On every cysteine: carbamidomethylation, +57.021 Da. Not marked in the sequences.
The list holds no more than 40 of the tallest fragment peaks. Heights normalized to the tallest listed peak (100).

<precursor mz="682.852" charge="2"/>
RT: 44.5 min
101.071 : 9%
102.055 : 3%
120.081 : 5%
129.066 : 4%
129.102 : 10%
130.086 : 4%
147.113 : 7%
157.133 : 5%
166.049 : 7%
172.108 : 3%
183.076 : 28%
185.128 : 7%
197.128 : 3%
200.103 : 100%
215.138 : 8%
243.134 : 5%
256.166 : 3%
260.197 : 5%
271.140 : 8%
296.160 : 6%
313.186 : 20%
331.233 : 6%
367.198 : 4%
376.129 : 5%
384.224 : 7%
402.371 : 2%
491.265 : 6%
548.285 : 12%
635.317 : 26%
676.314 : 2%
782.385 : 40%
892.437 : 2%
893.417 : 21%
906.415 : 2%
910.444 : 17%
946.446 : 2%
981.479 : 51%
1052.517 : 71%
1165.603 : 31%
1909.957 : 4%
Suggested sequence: AQIAAQFSGCALK
Match confidence: 0.99
Elemental formula: C59H97N17O18S; Monoisotopic mass: 1363.6918 Da; Backbone bonds with an ion: 11 of 12; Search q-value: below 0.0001; Species: Schistosoma mansoni; Observed mass: 1363.689 Da; Residues the ladder does not order: A1-Q2
Fragment ions: {"imm Q": 101.071, "imm F": 120.081, "y1-H2O": 129.102, "y1-NH3": 130.086, "y1": 147.113, "int IA-CO": 157.133, "a2": 172.108, "b2-NH3": 183.076, "int IA": 185.128, "b2": 200.103, "int IAA": 256.166, "y2": 260.197, "int AAQ": 271.140, "b3-NH3": 296.160, "b3": 313.186, "y3": 331.233, "b4-NH3": 367.198, "int SGCA": 376.129, "b4": 384.224, "y4": 491.265, "y5": 548.285, "y6": 635.317, "y7": 782.385, "y8-H2O": 892.437, "y8-NH3": 893.417, "y8": 910.444, "y9": 981.479, "y10": 1052.517, "y11": 1165.603}

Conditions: The sample material stems from Schistosoma mansoni. Sample conditions: material: esophageal fragment of adult worm; time: adult, 45 days after mouse infection. Protease for the digest: trypsin. For these measurements the instrument was Q Exactive HF.